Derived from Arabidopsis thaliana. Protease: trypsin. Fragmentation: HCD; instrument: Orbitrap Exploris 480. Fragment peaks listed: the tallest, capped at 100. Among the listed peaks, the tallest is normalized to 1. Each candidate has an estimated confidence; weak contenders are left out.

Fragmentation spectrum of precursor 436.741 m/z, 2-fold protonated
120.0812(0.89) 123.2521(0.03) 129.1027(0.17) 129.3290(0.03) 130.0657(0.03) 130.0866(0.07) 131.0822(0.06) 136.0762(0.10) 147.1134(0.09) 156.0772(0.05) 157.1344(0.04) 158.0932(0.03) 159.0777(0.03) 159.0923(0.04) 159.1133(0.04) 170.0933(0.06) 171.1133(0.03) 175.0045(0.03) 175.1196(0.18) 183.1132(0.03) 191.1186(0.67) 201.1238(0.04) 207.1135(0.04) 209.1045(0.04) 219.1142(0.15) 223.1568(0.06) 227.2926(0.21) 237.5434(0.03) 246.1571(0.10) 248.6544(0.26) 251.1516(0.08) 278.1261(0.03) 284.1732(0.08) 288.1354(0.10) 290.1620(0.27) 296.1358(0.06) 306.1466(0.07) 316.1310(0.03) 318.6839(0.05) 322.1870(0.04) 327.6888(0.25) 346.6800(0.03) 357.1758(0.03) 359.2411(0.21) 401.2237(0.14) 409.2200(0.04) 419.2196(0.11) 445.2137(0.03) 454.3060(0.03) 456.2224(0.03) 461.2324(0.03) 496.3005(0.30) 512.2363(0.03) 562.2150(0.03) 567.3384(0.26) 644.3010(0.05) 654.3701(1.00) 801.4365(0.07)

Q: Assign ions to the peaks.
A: y1 at 175.1196, y2 at 246.1571, y3 at 359.2411, y4 at 496.3005, y4²⁺ at 248.6544, y5 at 567.3384, y5²⁺ at 284.1732, y6 at 654.3701, y6²⁺ at 327.6888, y7 at 801.4365, y7²⁺ at 401.2237, b2 at 219.1142, b3 at 306.1466, y1-NH3 at 158.0932, y6-H2O²⁺ at 318.6839, b3-H2O at 288.1354, a2 at 191.1186, internal SA-CO at 131.0822, internal SA at 159.0777, internal AH at 209.1045, internal HL-CO at 223.1568, internal HL at 251.1516, internal SAH-H2O at 278.1261, internal SAH at 296.1358, internal AHL at 322.1870, internal SAHL at 409.2200, immonium F at 120.0812

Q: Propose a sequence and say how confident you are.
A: AFSAHLAR (confidence 0.99)